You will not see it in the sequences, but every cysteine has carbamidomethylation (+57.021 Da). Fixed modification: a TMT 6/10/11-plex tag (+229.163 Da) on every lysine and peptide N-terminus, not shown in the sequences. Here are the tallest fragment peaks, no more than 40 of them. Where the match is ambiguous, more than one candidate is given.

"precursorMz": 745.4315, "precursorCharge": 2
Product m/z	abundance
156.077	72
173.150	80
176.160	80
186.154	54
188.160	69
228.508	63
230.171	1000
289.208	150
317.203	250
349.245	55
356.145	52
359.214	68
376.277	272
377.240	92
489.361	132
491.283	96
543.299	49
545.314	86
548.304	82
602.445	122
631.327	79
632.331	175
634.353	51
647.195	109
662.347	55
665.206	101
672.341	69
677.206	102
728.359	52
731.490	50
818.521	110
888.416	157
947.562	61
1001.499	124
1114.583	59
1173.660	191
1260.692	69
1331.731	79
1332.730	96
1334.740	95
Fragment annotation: y1 = 376.277 | y2 = 489.361 | y3 = 602.445 | y4 = 731.490 | y5 = 818.521 | y6 = 947.562 | y8 = 1173.660 | b1 = 317.203 | b3 = 543.299 | b4 = 672.341 | b6 = 888.416 | b7 = 1001.499 | b8 = 1114.583 | a1 = 289.208 | internal PEE = 356.145 | intact tag = 230.171
Peptide: SPEESELLK (confidence 99%)
Mods: only the fixed ones
Calculated monoisotopic mass: 1488.8441 Da
Precursor error: +2.9 ppm
Matched intensity: 59%
Bond coverage: 7 of 8
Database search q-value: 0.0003
Protein: Small ribosomal subunit protein mS26 (PET123, P17558)
Location: 169-177
Taxon: Saccharomyces cerevisiae
Measured neutral mass: 1488.848 Da
Order taken from the database: P2-E3

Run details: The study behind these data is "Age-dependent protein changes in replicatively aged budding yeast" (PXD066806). Sample origin: Saccharomyces cerevisiae. Recorded for this sample: strain: BY4743 (diploid); material: isolated nuclei. The digestion used trypsin. Mass spectrometer used: Q Exactive.